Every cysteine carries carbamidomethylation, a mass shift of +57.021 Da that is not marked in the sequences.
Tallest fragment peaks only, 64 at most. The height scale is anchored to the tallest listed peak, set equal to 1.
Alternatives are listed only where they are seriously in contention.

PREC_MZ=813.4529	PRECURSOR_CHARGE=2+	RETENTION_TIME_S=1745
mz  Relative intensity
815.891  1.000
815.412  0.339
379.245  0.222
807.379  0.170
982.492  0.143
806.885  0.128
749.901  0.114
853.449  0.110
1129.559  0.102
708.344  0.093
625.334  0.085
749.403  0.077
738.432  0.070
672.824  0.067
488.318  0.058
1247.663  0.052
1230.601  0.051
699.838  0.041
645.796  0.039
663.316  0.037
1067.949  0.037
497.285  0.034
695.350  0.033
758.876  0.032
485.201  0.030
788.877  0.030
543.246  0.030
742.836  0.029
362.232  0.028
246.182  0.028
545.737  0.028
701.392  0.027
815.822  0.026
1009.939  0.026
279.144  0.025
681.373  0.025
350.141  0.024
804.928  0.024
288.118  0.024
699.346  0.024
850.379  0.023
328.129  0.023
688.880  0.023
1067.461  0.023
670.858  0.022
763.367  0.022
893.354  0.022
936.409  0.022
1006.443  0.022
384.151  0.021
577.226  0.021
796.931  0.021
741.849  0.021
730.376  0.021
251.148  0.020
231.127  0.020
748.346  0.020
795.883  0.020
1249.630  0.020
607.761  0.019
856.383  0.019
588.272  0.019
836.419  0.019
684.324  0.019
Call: KHLPTMLTTDLSLR
ID confidence: 0.60
Alternative assignments: something else - 0.40
Fragment ions: 488.318: y4 | 1247.663: y11 | 749.403: y13++ | 379.245: b3 | 804.928: precursor-NH3++ | 749.901: y13++ iso1

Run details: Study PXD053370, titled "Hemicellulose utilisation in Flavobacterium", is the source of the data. Sample species: Flavobacterium sp. F52. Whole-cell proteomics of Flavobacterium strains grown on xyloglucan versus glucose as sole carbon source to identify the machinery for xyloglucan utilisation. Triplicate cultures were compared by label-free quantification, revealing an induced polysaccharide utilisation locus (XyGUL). Sample conditions: strain: DSM2064 (UW101); material: whole cells; medium: minimal A medium with xyloglucan. Cleaved with trypsin. Mass spectrometer used: Orbitrap Fusion.